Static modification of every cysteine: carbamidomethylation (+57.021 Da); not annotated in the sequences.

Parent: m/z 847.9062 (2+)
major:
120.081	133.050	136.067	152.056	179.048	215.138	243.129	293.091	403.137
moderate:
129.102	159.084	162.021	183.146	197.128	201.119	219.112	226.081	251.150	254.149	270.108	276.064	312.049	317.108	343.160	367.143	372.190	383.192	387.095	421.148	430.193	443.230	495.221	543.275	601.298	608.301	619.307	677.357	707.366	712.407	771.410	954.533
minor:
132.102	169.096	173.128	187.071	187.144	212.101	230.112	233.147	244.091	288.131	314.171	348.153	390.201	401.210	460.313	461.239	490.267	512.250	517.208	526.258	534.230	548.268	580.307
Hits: {"ELFASALSNDLLQNC": "high, 99%"}
Chemical formula: C72H115N19O26S
Theoretical neutral mass: 1693.7981 Da
Precursor mass error: -0.2 ppm
Matched intensity: 43%
Cleavages seen: 8 of 14
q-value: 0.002
Protein: Pericentriolar material 1 protein (PCM1, Q15154)
Labelled peaks: {"y1": 179.048, "y2": 293.091, "y3": 421.148, "y4": 534.230, "b3": 390.201, "b4": 461.239, "b5": 548.268, "b6": 619.307, "y2-NH3": 276.064, "y3-H2O": 403.137, "y4-NH3": 517.208, "b3-H2O": 372.190, "b4-H2O": 443.230, "b6-H2O": 601.298, "a2": 215.138, "internal ASA-H2O": 212.101, "internal ASA": 230.112, "internal SND": 317.108, "internal NDL": 343.160, "internal LSND": 430.193, "imm F": 120.081}

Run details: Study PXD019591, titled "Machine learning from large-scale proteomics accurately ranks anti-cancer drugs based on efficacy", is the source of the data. Biological source: Homo sapiens. The sample: material: cancer cell line. The digesting enzyme was trypsin. Recorded on Q Exactive Plus.